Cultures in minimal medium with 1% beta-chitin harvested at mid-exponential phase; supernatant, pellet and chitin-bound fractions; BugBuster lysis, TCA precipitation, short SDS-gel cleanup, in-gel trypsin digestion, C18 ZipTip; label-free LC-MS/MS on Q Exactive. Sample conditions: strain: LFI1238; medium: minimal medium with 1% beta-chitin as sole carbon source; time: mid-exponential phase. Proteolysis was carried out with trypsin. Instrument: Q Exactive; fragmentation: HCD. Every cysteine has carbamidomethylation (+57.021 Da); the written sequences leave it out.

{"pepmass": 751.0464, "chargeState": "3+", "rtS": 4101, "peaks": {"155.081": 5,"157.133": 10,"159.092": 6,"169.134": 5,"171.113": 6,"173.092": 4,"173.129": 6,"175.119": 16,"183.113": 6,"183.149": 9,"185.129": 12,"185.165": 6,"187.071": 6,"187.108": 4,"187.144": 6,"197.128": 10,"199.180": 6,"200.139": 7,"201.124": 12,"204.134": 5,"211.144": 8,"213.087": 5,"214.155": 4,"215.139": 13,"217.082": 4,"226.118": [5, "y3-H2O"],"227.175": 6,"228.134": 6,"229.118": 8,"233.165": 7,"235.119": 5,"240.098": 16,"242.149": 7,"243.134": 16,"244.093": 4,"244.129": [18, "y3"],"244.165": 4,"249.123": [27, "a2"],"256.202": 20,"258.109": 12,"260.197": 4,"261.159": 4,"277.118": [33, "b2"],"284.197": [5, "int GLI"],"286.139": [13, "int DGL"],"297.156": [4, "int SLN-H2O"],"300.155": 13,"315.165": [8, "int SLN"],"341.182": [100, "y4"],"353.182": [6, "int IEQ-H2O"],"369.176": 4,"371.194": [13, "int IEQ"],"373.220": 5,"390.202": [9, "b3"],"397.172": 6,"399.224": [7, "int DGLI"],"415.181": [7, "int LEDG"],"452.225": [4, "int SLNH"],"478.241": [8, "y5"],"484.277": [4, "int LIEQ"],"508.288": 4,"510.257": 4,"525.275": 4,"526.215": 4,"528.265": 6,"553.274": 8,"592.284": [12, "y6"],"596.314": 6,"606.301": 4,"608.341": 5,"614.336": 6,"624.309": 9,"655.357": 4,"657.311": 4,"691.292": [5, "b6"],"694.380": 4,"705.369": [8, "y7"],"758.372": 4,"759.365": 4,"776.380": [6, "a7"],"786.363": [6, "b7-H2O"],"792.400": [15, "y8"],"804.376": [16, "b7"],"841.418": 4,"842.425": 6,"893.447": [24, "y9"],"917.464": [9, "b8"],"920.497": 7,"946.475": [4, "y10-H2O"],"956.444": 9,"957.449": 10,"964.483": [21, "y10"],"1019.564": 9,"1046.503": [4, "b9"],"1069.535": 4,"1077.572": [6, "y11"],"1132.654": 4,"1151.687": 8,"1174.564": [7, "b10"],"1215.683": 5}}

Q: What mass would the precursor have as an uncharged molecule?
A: Mass (neutral) 2250.117 Da, computed as (m/z − 1.00728) × 3.

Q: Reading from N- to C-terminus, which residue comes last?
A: That is alanine (A).

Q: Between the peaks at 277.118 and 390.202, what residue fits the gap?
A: Between the peaks lies a gap of 113.084, matching leucine or isoleucine (L/I), for which the residue mass is 113.084.

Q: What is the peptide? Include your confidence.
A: FELEDGLIEQIATSLNHPPGA
Certainty: 99%